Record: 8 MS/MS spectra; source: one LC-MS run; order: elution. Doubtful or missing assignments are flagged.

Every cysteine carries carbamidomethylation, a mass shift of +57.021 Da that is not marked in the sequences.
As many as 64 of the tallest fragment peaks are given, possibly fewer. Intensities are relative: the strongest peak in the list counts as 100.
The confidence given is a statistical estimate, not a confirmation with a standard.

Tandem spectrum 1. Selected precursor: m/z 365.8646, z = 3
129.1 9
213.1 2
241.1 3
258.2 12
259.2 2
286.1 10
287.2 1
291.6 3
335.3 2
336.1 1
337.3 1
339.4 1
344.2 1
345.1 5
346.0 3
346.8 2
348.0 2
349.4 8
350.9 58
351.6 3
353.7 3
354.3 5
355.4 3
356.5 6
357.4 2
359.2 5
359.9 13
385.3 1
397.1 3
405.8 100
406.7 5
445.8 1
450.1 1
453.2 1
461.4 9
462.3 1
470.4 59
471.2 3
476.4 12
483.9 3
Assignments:
241.1 b2-H2O
258.2 y4++
359.9 precursor-H2O+++
461.4 b8++
483.9 y8++
Leading candidate: EEPPQNLLR (confidence 90%)
Modifications: none
Formula: C47H78N14O16
Explained intensity: 11%

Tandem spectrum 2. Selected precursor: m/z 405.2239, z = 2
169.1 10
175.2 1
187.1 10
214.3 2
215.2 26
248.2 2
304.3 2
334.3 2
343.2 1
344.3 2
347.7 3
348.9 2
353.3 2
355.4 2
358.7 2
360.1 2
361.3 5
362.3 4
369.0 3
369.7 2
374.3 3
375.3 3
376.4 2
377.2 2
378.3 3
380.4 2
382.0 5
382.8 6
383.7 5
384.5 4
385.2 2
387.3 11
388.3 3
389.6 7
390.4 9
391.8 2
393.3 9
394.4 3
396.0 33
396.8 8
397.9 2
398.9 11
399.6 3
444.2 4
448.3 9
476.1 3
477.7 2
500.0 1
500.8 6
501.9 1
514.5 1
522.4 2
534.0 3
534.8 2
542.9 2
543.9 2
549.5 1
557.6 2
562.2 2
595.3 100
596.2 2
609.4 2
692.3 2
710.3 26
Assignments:
187.1 a2
215.2 b2
248.2 y2
361.3 y3
396.0 precursor-H2O++
448.3 y4
595.3 y5
596.2 y5 isotope
692.3 y6-H2O
710.3 y6
Leading candidate: VDFSITK (confidence 80%)

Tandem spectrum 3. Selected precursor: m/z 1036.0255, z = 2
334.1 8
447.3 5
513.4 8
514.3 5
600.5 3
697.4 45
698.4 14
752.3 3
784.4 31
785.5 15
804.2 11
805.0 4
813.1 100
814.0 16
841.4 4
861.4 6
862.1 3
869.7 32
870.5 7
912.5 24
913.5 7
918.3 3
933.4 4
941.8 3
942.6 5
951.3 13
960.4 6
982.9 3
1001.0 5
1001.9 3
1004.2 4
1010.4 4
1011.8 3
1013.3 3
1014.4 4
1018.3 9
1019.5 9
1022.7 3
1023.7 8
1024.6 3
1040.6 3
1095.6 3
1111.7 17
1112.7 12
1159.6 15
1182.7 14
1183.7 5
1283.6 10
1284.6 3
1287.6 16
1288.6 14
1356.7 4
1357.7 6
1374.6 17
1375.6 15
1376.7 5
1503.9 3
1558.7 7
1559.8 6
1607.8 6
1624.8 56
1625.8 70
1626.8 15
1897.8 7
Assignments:
334.1 b3
447.3 b4
513.4 y4
600.5 y5
697.4 y6
698.4 y6 isotope
784.4 y7
785.5 y7 isotope
804.2 y15-H2O++
813.1 y15++
861.4 a8
869.7 y16++
912.5 y8
913.5 y8 isotope
951.3 y17++
960.4 b9
1023.7 y9-NH3
1024.6 y9-NH3 isotope
1040.6 y9
1111.7 y10
1112.7 y10 isotope
1159.6 b11
1182.7 y11
1183.7 y11 isotope
1283.6 y12
1284.6 y12 isotope
1287.6 b12
1288.6 b12 isotope
1356.7 b13-H2O
1357.7 b13-NH3
1374.6 b13
1375.6 b13 isotope
1558.7 b15
1559.8 b15 isotope
1607.8 y15-NH3
1624.8 y15
1625.8 y15 isotope
Leading candidate: VAYIPDETAAQQSPSPQLR (confidence 99%)
Modifications: none
Formula: C90H143N25O31
Explained intensity: 82%

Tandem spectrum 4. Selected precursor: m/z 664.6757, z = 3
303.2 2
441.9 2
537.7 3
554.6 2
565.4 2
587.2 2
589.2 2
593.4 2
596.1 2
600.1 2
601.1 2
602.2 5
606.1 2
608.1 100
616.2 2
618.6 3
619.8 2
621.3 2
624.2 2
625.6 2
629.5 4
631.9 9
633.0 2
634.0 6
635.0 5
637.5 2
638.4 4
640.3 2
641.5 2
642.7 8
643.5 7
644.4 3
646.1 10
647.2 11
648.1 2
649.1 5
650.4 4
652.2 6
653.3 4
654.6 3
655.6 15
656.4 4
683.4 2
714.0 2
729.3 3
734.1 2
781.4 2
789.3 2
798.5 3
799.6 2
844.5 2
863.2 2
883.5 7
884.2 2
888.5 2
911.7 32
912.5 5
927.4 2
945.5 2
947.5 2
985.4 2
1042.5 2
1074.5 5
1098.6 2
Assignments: nothing assigned
Leading candidate: unknown

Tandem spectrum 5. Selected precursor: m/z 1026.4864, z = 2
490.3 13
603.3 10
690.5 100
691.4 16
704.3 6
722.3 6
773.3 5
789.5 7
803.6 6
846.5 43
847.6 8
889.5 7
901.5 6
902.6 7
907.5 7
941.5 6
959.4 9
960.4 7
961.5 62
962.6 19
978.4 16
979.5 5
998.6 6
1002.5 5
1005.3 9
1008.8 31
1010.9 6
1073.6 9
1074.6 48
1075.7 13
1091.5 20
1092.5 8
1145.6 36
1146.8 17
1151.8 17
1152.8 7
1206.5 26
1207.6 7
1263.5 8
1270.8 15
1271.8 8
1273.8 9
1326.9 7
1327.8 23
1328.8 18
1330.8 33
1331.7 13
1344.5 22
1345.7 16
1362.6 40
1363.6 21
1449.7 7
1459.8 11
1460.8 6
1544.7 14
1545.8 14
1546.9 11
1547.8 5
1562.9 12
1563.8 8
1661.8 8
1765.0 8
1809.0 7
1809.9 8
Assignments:
490.3 y4
603.3 y5
690.5 y6
691.4 y6 isotope
704.3 b6-H2O
722.3 b6
789.5 y7
846.5 y8
847.6 y8 isotope
889.5 b8-H2O
907.5 b8
961.5 y9
962.6 y9 isotope
978.4 b9
979.5 b9 isotope
1073.6 b10-H2O
1074.6 y10
1075.7 y10 isotope
1091.5 b10
1092.5 b10 isotope
1145.6 y11
1146.8 y11 isotope
1206.5 b11
1207.6 b11 isotope
1263.5 b12
1273.8 y12
1330.8 y13
1331.7 y13 isotope
1362.6 b13
1363.6 b13 isotope
1449.7 b14
1459.8 y14
1460.8 y14 isotope
1544.7 b15-H2O
1545.8 b15-H2O isotope
1562.9 b15
1563.8 b15 isotope
1661.8 y16
1809.0 y17
1809.9 y17 isotope
Leading candidate: GWFDSEGQALDGVSISDLR (confidence 99%)
Modifications: none
Formula: C89H134N24O32
Explained intensity: 74%

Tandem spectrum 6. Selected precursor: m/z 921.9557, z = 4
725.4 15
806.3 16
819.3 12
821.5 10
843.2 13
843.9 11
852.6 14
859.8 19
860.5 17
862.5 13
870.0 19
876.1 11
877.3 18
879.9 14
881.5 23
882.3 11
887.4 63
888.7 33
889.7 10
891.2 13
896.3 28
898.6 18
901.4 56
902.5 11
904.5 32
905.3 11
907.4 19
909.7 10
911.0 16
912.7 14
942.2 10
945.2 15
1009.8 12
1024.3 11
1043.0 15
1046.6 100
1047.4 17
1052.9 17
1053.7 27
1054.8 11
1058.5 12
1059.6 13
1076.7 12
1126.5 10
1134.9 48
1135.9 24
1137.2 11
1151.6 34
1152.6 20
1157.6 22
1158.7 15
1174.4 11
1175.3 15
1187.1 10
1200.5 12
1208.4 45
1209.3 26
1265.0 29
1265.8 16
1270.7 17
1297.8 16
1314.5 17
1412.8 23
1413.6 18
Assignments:
725.4 y6
862.5 y7
888.7 y15++
945.2 y16++
1009.8 y17++
1046.6 y27+++
1052.9 y18++ or b19++
1058.5 b10
1134.9 y19++
1151.6 b30+++
1157.6 b11
1158.7 b11 isotope
1208.4 y20++
1270.7 b12
Leading candidate: YPSSNPESPVVIFYSEIGHEEFSNIHHQLISK (confidence 90%)
Modifications: none
Formula: C168H246N42O52
Explained intensity: 31%

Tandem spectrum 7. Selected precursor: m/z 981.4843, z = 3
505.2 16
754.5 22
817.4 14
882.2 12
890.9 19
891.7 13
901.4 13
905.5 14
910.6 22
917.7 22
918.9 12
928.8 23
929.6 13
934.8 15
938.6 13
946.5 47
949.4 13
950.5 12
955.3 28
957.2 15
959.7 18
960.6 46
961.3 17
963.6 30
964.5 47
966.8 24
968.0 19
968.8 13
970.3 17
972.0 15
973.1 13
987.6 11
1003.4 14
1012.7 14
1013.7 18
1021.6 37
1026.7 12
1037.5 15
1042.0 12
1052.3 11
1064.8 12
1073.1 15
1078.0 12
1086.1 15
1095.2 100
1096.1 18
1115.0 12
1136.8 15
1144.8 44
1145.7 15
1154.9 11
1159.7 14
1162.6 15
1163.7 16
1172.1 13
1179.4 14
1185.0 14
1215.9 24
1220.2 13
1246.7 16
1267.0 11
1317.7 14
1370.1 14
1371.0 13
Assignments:
505.2 y5
754.5 b8
901.4 b9
917.7 y9
934.8 y18++
957.2 b19++
960.6 a10
1012.7 y10-H2O or y20-H2O++
1013.7 b20++ or y10-NH3
1021.6 y20++
1095.2 y21++
1144.8 y22++
1162.6 b12
1215.9 y24++
1246.7 y12
Leading candidate: ALQSLAAVFSSSGYQGETDLNNAITEAGK (confidence 90%)
Modifications: none
Formula: C126H200N34O47
Explained intensity: 34%

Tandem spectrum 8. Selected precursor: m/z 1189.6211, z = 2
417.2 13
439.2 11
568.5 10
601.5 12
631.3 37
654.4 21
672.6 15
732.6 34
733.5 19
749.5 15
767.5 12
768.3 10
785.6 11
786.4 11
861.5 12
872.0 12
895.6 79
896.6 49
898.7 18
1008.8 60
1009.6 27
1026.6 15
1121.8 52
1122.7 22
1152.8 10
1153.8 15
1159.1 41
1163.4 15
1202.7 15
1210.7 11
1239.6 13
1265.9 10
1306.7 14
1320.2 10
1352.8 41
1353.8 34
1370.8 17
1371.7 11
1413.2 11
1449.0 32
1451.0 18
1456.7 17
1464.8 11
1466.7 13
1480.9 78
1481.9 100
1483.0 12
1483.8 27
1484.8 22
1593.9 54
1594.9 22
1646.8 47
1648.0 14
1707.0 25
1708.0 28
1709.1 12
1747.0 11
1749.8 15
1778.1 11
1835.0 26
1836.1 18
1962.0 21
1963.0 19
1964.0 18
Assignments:
417.2 y4
601.5 b6
631.3 y6
654.4 b7-H2O
732.6 y7
733.5 y7 isotope
767.5 b8-H2O
785.6 b8
895.6 y8
896.6 y8 isotope
898.7 b9
1008.8 y9
1026.6 b10
1121.8 y10
1122.7 y10 isotope
1239.6 b12-H2O
1352.8 y12
1353.8 y12 isotope
1370.8 b13
1371.7 b13 isotope
1480.9 y13
1483.8 b14
1484.8 b14 isotope
1593.9 y14
1594.9 y14 isotope
1646.8 b15
1648.0 b15 isotope
1707.0 y15
1708.0 y15 isotope
1778.1 y16
1835.0 y17
1836.1 y17 isotope
1962.0 b18
1963.0 b18 isotope
Leading candidate: LSEDVGALIQCALLYTTIGGQR (confidence 99%)
Modifications: only the fixed ones
Formula: C103H172N28O34S
Explained intensity: 65%

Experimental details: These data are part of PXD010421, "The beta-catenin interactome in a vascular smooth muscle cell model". Taxon: Rattus norvegicus. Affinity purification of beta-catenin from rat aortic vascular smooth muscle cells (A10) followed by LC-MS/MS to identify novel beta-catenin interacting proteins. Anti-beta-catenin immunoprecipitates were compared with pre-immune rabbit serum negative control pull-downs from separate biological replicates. Sample details: strain: A10 (ATCC CRL-1476); material: aortic vascular smooth muscle cells; medium: high glucose DMEM with 10% fetal bovine serum; treatment: rabbit serum control pull-down; extract: immunoprecipitate eluate. Enzyme: trypsin. Measured on LTQ Orbitrap Elite (CID). Low-resolution MS/MS; allow 0.5 m/z on fragment masses.